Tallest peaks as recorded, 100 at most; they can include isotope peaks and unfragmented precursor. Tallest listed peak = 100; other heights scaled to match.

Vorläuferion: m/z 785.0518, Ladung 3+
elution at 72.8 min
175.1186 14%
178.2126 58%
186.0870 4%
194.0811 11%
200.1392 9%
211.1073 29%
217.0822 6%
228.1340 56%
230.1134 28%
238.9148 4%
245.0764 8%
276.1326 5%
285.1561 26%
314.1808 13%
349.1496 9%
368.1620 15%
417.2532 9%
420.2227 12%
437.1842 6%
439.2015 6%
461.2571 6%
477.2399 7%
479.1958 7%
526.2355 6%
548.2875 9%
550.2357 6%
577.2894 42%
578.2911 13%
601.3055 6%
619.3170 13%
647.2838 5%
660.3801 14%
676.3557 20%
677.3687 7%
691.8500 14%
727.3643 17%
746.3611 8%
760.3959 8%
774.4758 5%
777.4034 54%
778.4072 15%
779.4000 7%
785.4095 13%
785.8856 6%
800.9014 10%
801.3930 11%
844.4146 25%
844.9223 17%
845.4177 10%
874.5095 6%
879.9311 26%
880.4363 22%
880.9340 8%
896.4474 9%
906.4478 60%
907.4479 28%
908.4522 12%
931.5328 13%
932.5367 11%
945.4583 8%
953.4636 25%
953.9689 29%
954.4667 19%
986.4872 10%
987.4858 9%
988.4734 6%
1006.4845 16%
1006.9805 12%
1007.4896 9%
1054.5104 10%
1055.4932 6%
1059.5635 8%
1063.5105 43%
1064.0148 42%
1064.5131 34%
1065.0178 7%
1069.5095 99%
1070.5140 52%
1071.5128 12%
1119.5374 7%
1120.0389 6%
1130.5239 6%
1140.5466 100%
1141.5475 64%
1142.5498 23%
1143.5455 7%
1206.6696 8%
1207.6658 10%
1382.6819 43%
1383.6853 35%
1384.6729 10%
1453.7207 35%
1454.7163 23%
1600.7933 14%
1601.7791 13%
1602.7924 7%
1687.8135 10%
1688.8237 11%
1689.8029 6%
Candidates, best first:
1. VQGYFASFAK(gg)AYETVC(cam)K(gg)R	30%
Assigned peaks: {"175.1186": "y_1+", "186.0870": "int(QG)", "200.1392": "a_2+", "211.1073": "b_2-NH3+", "228.1340": "b_2+", "285.1561": "b_3+", "314.1808": "int(AK(gg))", "349.1496": "int(QGY)", "368.1620": "int(GYF)", "417.2532": "y_2+", "577.2894": "y_3+", "578.2911": "y_3+ isotope", "676.3557": "y_4+", "691.8500": "y_9++", "727.3643": "y_10++", "777.4034": "y_5+", "778.4072": "y_5+ isotope", "800.9014": "y_11++", "844.4146": "y_12++", "844.9223": "y_12++ isotope", "845.4177": "y_12++ 2nd isotope", "879.9311": "y_13++", "880.4363": "y_13++ isotope", "880.9340": "y_13++ 2nd isotope", "906.4478": "y_6+", "907.4479": "y_6+ isotope", "908.4522": "y_6+ 2nd isotope", "953.4636": "y_14++", "953.9689": "y_14++ isotope", "954.4667": "y_14++ 2nd isotope", "1054.5104": "y_16-H2O++", "1063.5105": "y_16++", "1064.0148": "y_16++ isotope", "1064.5131": "y_16++ 2nd isotope", "1065.0178": "y_16++ 3rd isotope", "1069.5095": "y_7+", "1070.5140": "y_7+ isotope", "1071.5128": "y_7+ 2nd isotope", "1140.5466": "y_8+", "1141.5475": "y_8+ isotope", "1142.5498": "y_8+ 2nd isotope", "1143.5455": "y_8+ 3rd isotope", "1382.6819": "y_9+", "1383.6853": "y_9+ isotope", "1453.7207": "y_10+", "1454.7163": "y_10+ isotope", "1600.7933": "y_11+", "1687.8135": "y_12+", "1688.8237": "y_12+ isotope"}

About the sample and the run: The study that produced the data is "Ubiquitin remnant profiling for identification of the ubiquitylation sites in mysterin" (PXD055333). In terms of species, the sample is from Homo sapiens. The sample: strain: HEK293T; material: cells; genotype: mysterin wild type overexpression; extract: K-ε-GG ubiquitin remnant peptide enrichment. Cleavage enzyme: trypsin. Setup: Orbitrap Fusion Lumos, HCD.